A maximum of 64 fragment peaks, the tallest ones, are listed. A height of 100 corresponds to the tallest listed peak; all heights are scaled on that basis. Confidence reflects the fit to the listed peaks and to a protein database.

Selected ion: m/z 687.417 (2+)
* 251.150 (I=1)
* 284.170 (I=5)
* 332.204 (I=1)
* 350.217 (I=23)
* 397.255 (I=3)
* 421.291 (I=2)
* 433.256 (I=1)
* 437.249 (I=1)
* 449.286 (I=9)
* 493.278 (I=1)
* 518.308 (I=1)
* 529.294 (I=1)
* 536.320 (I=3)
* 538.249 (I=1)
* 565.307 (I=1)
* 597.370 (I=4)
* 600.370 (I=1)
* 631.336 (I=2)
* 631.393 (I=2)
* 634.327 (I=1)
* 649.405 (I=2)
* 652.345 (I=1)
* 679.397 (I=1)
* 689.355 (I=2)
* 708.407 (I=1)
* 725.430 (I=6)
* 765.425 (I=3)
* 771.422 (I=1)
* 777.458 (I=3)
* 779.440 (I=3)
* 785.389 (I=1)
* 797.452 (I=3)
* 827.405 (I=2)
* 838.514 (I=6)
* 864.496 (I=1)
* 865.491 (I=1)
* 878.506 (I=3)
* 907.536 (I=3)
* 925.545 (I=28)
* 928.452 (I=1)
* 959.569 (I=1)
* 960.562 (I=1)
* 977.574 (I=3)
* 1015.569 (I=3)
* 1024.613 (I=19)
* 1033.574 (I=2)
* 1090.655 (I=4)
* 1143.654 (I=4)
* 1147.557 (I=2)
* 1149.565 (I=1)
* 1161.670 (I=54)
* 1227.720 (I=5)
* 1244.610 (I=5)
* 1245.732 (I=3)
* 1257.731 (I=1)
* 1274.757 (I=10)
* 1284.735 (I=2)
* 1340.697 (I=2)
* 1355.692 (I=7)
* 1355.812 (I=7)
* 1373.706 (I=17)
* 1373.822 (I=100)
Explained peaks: y2 +HK at 284.17, y3 +L at 397.26, y5 +SL at 597.37, y6 +Q at 725.43, y7 +L at 838.51, y8 +S at 925.55, y9 +V at 1024.61, y10 +H at 1161.67, y11 +L at 1274.76, b3 +VLH at 350.22, b4 +V at 449.29, b5 +S at 536.32, b6 +L at 649.41, b7 +Q at 777.46, b8 +S at 864.50, b9 +L at 977.57, b10 +L at 1090.66, b11 +H at 1227.72, y6-17 at 708.41, y8-18 at 907.54, y10-18 at 1143.65, y11-17 at 1257.73, b3-18 at 332.20, b5-18 at 518.31, b6-18 at 631.39, b9-18 at 959.57, a4 at 421.29, parent at 1373.82, int(LH) at 251.15, int(LHVS) at 437.25
Candidates: {"VLHVSLQSLLHK": "99%"}
PTMs: none
Intensity explained: 79%
Bonds covered: 11 of 11
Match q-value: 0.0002
Species: Mus musculus
Order not shown by the fragments: none

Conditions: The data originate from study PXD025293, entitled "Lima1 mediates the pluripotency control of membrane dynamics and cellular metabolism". The biological material was derived from Mus musculus. Recorded for this sample: treatment: proximity-dependent biotinylation of Lima1 interactors; extract: anti-biotin antibody enrichment of biotinylated peptides. Proteolytic enzyme: trypsin. Data were collected on timsTOF Pro. Processing: isotope clusters collapsed and converted to charge 1; other peaks left as measured.